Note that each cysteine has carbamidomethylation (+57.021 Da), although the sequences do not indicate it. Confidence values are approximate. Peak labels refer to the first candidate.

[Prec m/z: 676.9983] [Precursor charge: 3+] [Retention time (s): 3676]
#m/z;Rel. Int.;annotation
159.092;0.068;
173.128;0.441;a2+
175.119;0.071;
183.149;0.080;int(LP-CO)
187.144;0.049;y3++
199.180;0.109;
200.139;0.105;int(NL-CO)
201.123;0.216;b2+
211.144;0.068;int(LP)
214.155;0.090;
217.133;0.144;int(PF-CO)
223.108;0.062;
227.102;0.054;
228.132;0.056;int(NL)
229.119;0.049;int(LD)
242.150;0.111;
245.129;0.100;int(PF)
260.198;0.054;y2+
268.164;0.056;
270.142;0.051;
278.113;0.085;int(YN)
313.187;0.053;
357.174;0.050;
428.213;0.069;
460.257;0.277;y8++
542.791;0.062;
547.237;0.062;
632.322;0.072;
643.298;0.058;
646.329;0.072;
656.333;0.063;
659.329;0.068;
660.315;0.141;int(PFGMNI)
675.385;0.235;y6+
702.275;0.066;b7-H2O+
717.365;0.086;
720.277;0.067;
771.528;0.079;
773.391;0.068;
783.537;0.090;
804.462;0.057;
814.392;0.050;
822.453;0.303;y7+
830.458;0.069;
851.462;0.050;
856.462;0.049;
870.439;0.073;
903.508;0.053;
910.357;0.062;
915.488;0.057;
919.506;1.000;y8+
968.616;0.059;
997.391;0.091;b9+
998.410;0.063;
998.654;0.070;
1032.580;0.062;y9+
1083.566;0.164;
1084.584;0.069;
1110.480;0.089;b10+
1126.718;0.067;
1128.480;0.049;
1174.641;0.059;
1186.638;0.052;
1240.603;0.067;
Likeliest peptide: SLDGMESYNLPFGMNIIK [good, 90%]
Modifications: none; Formula: C90H141N21O28S2; Theoretical neutral mass: 2027.9696 Da; Cleavages seen: 7 of 17; Measured neutral mass: 2027.973 Da

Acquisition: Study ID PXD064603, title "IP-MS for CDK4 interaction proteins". Organism of origin: Homo sapiens. Peptides were produced with trypsin as the protease. Mass spectrometer: Orbitrap Fusion Lumos. Fragmentation method: HCD.